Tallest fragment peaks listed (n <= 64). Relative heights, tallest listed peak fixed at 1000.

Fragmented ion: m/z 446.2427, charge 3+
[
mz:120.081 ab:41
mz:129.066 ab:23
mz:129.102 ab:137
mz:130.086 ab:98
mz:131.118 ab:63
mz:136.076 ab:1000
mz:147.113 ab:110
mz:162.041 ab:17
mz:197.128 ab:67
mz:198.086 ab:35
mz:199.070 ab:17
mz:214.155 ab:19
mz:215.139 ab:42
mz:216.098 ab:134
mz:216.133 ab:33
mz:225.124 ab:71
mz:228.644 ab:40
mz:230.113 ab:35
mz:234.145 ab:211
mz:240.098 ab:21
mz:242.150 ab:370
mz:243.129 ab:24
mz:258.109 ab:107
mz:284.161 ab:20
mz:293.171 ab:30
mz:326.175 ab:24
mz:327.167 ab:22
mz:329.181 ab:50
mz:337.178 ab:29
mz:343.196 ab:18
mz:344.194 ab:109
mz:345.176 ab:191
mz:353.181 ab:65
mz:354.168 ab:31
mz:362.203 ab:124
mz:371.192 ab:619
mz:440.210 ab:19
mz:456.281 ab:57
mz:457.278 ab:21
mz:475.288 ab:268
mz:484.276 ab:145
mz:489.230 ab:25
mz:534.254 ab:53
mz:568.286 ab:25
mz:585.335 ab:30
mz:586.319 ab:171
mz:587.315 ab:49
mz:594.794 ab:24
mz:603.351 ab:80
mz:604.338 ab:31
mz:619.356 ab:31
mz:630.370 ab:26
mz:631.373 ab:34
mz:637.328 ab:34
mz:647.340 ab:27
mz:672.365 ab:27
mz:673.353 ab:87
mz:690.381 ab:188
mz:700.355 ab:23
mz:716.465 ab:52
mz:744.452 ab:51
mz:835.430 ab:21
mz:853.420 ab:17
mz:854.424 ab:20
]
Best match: IQEIYSQIQSK
ID confidence: high, 99%
Chemical formula: C59H97N15O20 | Theoretical neutral mass: 1335.7034 Da | Precursor mass error: +2.1 ppm | Share of listed intensity explained: 85% | Backbone bonds with an ion: 9 of 10 | Taxon: Homo sapiens | Observed mass: 1335.706 Da | Cleavage: one end was not made by the enzyme | Stretches of unproven order: I1-Q2
What each peak is:
[
mz:120.081 ab:41 ?
mz:129.066 ab:23 ?
mz:129.102 ab:137 y1-H2O
mz:130.086 ab:98 y1-NH3
mz:131.118 ab:63 ?
mz:136.076 ab:1000 immonium Y
mz:147.113 ab:110 y1
mz:162.041 ab:17 ?
mz:197.128 ab:67 ?
mz:198.086 ab:35 internal SQ-H2O
mz:199.070 ab:17 ?
mz:214.155 ab:19 a2
mz:215.139 ab:42 ?
mz:216.098 ab:134 internal SQ
mz:216.133 ab:33 y2-H2O
mz:225.124 ab:71 b2-NH3
mz:228.644 ab:40 ?
mz:230.113 ab:35 internal QE-CO
mz:234.145 ab:211 y2
mz:240.098 ab:21 internal QE-H2O
mz:242.150 ab:370 b2
mz:243.129 ab:24 ?
mz:258.109 ab:107 internal QE
mz:284.161 ab:20 ?
mz:293.171 ab:30 y5-H2O++
mz:326.175 ab:24 ?
mz:327.167 ab:22 ?
mz:329.181 ab:50 internal SQI
mz:337.178 ab:29 y6-NH3++
mz:343.196 ab:18 a3
mz:344.194 ab:109 y3-H2O
mz:345.176 ab:191 y3-NH3
mz:353.181 ab:65 b3-H2O
mz:354.168 ab:31 b3-NH3
mz:362.203 ab:124 y3
mz:371.192 ab:619 b3
mz:440.210 ab:19 ?
mz:456.281 ab:57 a4
mz:457.278 ab:21 y4-H2O
mz:475.288 ab:268 y4
mz:484.276 ab:145 b4
mz:489.230 ab:25 ?
mz:534.254 ab:53 internal QEIY
mz:568.286 ab:25 ?
mz:585.335 ab:30 y5-H2O
mz:586.319 ab:171 y5-NH3
mz:587.315 ab:49 ?
mz:594.794 ab:24 ?
mz:603.351 ab:80 y5
mz:604.338 ab:31 ?
mz:619.356 ab:31 ?
mz:630.370 ab:26 ?
mz:631.373 ab:34 ?
mz:637.328 ab:34 ?
mz:647.340 ab:27 b5
mz:672.365 ab:27 y6-H2O
mz:673.353 ab:87 y6-NH3
mz:690.381 ab:188 y6
mz:700.355 ab:23 ?
mz:716.465 ab:52 ?
mz:744.452 ab:51 ?
mz:835.430 ab:21 y7-H2O
mz:853.420 ab:17 ?
mz:854.424 ab:20 ?
]

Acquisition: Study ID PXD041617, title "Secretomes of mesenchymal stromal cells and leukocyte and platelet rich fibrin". Species: Homo sapiens. Sample conditions: material: L-PRF conditioned medium; extract: conditioned medium, 3 kDa ultrafiltration. The proteins were cleaved with trypsin. MS/MS on LTQ Orbitrap Elite, fragmentation by HCD.